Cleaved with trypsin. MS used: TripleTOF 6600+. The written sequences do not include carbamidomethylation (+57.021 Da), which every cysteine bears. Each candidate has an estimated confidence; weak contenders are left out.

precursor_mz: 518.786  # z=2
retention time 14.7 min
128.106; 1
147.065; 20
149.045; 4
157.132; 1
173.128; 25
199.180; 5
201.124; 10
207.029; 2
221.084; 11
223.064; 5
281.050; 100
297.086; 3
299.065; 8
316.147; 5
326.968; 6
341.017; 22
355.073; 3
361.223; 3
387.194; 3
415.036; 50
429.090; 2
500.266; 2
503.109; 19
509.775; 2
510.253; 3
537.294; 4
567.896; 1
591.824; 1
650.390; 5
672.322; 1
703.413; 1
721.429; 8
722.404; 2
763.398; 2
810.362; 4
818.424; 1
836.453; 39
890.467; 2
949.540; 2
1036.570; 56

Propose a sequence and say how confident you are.
#1 SIDAIDKFK: 0.99

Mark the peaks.
y(5) 650.390
y(6) 721.429
y(6) 2+ 361.223
y(7) 836.453
y(8) 949.540
b(2) 201.124
b(3) 316.147
b(4) 387.194
b(5) 500.266
b(8) 890.467
y(6)-H2O 703.413
a(2) 173.128
prec 1036.570

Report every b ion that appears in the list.
b2, b3, b4, b5 and b8.

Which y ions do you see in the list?
y5, y6, y7 and y8.